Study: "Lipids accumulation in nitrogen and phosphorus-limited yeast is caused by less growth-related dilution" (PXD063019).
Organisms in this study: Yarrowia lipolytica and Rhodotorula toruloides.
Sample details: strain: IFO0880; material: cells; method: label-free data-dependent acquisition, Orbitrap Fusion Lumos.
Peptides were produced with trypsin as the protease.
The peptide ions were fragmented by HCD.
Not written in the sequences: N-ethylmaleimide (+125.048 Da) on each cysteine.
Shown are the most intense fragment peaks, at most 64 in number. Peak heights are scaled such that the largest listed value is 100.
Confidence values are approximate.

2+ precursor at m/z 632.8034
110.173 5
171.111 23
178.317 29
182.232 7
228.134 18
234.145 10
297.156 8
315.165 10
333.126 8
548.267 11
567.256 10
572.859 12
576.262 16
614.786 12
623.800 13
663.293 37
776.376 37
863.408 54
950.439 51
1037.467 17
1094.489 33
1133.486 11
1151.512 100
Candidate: IGGSSSLDDQASK 99%
Elemental formula: C50H85N15O23 | Intensity explained: 84% | Cleavages seen: 9 of 12 | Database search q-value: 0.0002 | Measured neutral mass: 1263.592 Da | Specificity: one end was not made by the enzyme | Order taken from the database: D9-A11, S12-K13
Interpreted peaks:
171.111	b(2)
228.134	b(3)
234.145	y(2)
297.156	b(4)-H2O
315.165	b(4)
548.267	y(5)
567.256	y(12)-H2O(2+)
576.262	y(12)(2+)
623.800	p-H2O(2+)
663.293	y(6)
776.376	y(7)
863.408	y(8)
950.439	y(9)
1037.467	y(10)
1094.489	y(11)
1151.512	y(12)